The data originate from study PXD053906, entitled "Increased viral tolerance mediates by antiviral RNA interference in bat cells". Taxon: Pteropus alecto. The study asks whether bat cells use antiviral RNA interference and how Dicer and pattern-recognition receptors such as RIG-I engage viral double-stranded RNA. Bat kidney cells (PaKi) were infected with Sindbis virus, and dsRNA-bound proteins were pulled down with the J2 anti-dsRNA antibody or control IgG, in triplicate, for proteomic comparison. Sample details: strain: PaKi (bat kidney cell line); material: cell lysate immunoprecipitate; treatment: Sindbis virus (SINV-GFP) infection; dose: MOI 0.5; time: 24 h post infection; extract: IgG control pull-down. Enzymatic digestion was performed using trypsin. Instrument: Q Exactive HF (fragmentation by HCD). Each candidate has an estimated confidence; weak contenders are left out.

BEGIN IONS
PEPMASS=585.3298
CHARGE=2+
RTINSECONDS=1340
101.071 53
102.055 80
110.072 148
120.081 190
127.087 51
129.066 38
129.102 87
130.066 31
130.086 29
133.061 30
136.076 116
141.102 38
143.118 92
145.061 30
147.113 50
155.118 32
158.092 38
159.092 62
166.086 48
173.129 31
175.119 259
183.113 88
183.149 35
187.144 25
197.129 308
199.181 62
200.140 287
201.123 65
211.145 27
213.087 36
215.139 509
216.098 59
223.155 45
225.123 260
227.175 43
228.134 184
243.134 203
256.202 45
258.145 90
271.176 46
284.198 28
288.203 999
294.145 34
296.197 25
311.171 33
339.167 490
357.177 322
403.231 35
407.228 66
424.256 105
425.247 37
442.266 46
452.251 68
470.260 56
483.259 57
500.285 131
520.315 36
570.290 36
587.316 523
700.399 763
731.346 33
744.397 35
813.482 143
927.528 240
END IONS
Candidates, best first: {"ELNIISPDLR": 0.99}
Chemical formula: C51H88N14O17; Calculated monoisotopic mass: 1168.6452 Da; Share of listed intensity explained: 74%; Backbone bonds with an ion: 8 of 9; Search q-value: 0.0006; Organism: Pteropus alecto; Measured neutral mass: 1168.645 Da; Stretches of unproven order: E1-L2
Ion assignments:
| m/z | ion |
|---|---|
| 102.06 | a1+ |
| 158.09 | y1-NH3+ |
| 173.13 | internal IS-CO |
| 175.12 | y1+ |
| 183.11 | internal IS-H2O |
| 199.18 | internal II-CO |
| 200.14 | internal LN-CO |
| 201.12 | internal IS |
| 213.09 | internal PD |
| 215.14 | a2+ |
| 225.12 | b2-H2O+ |
| 227.18 | internal II |
| 228.13 | internal LN |
| 243.13 | b2+ |
| 271.18 | y2-NH3+ |
| 288.20 | y2+ |
| 339.17 | b3-H2O+ |
| 357.18 | b3+ |
| 403.23 | y3+ |
| 442.27 | a4+ |
| 452.25 | b4-H2O+ |
| 470.26 | b4+ |
| 483.26 | y4-NH3+ |
| 500.29 | y4+ |
| 570.29 | y5-NH3+ |
| 587.32 | y5+ |
| 700.40 | y6+ |
| 813.48 | y7+ |
| 927.53 | y8+ |